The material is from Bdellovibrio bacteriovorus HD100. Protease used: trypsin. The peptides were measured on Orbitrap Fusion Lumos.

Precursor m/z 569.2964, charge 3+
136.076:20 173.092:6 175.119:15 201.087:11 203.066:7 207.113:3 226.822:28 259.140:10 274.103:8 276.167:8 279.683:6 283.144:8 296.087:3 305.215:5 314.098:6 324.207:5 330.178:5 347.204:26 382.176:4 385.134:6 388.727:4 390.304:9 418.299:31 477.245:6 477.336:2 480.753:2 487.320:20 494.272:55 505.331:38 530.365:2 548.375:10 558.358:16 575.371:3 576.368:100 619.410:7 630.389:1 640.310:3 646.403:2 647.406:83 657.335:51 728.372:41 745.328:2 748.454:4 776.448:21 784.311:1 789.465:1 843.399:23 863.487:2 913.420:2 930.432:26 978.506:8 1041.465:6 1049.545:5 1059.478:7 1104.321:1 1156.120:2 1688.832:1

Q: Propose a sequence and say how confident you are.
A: (tmtpro)-ISAAESDAYFATR
Match probability: 0.99
Could also be: -

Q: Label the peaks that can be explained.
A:
ion	m/z
y1	175.119
y2	276.167
y3	347.204
y4	494.272
y5	657.335
y6	728.372
y7	843.399
y8	930.432
y9	1059.478
b1	418.299
b2	505.331
b3	576.368
b4	647.406
b5	776.448
b6	863.487
b7	978.506
b8	1049.545
y2-NH3	259.140
y3-NH3	330.178
y4-NH3	477.245
y5-NH3	640.310
y9-H2O	1041.465
b2-H2O	487.320
b3-H2O	558.358
a1	390.304
a2	477.336
a3	548.375
a4	619.410
a5	748.454
int(AT)	173.092
int(AE)	201.087
int(SD)	203.066
int(SDA)	274.103
int(AYF)	382.176
imm(Y)	136.076
tag ion	305.215

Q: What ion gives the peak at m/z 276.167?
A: The identity of the m/z 276.167 peak is y2: the last 2 residues (TR), charge 1+.

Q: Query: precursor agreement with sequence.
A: Taking 569.2954 as the calculated m/z, the error equals +1.8 ppm.

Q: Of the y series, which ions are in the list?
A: y1, y2, y3, y4, y5, y6, y7, y8 and y9.

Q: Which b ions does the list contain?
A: b1, b2, b3, b4, b5, b6, b7 and b8.